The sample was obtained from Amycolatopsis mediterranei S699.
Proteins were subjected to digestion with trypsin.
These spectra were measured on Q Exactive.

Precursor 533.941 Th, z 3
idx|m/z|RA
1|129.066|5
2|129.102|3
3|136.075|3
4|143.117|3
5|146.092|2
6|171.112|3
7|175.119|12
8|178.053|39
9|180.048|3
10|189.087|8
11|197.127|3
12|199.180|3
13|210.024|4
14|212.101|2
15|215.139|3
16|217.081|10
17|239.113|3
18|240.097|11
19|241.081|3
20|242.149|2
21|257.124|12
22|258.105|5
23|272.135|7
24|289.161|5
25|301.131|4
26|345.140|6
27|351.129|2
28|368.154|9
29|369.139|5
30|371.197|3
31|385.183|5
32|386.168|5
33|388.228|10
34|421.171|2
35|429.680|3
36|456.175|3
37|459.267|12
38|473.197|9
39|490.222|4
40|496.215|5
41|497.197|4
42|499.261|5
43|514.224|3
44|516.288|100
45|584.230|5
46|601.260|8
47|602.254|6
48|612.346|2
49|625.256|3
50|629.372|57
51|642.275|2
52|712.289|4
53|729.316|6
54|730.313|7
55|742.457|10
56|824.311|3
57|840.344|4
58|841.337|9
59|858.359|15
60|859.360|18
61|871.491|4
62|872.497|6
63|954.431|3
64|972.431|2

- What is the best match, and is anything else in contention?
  {"SEQQQQEILGAVNR": "99%"}

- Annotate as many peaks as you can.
  129.07: int. GA, 143.12: int. LG-CO, 171.11: int. LG, 175.12: y1, 189.09: a2, 217.08: b2, 242.15: int. LGA, 257.12: int. QQ, 272.14: y2-NH3, 289.16: y2, 345.14: b3, 368.15: int. EQQ-H2O, 385.18: int. QQQ, 386.17: int. EQQ, 388.23: y3, 456.18: b4-NH3, 459.27: y4, 473.20: b4, 499.26: y5-NH3, 514.22: int. EQQQ, 516.29: y5, 584.23: b5-NH3, 601.26: b5, 612.35: y6-NH3, 629.37: y6, 712.29: b6-NH3, 729.32: b6, 742.46: y7, 840.34: b7-H2O, 841.34: b7-NH3, 858.36: b7, 871.49: y8

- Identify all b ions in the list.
  b2, b3, b4, b5, b6 and b7.

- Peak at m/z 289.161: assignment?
  The signal at m/z 289.161 corresponds to y2, namely the last 2 residues (NR), charge 1+.

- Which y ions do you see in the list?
  y1, y2, y3, y4, y5, y6, y7 and y8.

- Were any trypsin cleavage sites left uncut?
  There are none.